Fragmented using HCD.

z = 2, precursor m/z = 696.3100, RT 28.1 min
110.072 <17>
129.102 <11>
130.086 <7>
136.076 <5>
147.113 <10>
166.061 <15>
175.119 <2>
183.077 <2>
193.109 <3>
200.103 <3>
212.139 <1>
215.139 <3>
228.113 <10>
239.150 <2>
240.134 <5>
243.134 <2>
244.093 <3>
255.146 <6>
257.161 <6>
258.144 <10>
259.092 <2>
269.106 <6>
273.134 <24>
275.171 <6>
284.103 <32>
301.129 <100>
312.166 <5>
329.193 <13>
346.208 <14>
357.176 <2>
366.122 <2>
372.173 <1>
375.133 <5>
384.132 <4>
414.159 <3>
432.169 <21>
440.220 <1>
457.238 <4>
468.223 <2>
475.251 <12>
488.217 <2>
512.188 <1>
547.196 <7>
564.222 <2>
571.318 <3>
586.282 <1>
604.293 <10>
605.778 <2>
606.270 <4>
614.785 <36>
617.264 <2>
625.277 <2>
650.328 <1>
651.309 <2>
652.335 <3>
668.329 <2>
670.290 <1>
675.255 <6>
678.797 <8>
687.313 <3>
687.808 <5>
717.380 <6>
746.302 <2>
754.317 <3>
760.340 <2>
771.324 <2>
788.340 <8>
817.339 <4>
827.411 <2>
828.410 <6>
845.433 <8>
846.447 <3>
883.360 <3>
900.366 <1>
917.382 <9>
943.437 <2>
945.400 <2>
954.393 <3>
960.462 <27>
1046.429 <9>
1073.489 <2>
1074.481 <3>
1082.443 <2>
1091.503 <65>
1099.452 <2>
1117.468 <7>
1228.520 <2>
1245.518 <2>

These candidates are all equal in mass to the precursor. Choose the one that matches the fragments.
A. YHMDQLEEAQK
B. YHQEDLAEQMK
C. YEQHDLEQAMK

YHMDQLEEAQK, labeled A.

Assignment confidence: highly likely, 90%
Explained peaks: 147.11 -> y1 +K | 275.17 -> y2 +Q | 346.21 -> y3 +A | 475.25 -> y4 +E | 604.29 -> y5 +E | 717.38 -> y6 +L | 845.43 -> y7 +Q | 960.46 -> y8 +D | 1091.50 -> y9 +M | 614.79 -> y10(2+) +H | 301.13 -> b2 +YH | 432.17 -> b3 +M | 547.20 -> b4 +D | 675.26 -> b5 +Q | 788.34 -> b6 +L | 917.38 -> b7 +E | 1046.43 -> b8 +E | 1117.47 -> b9 +A | 1245.52 -> b10 +Q | 129.10 -> y1-H2O | 130.09 -> y1-NH3 | 257.16 -> y2-H2O | 258.14 -> y2-NH3 | 457.24 -> y4-H2O | 586.28 -> y5-H2O | 828.41 -> y7-NH3 | 943.44 -> y8-NH3 | 1073.49 -> y9-H2O | 1074.48 -> y9-NH3 | 605.78 -> y10-H2O(2+) | 606.27 -> y10-NH3(2+) | 414.16 -> b3-H2O | 1099.45 -> b9-H2O | 273.13 -> a2 | 760.34 -> a6 | 687.31 -> precursor-H2O(2+) | 687.81 -> precursor-NH3(2+) | 200.10 -> int AQ | 215.14 -> int LE-CO | 243.13 -> int LE | 244.09 -> int DQ | 259.09 -> int EE | 269.11 -> int HM | 357.18 -> int DQL | 375.13 -> int MDQ | 384.13 -> int HMD | 488.22 -> int MDQL | 512.19 -> int HMDQ | 110.07 -> Imm-H | 136.08 -> Imm-Y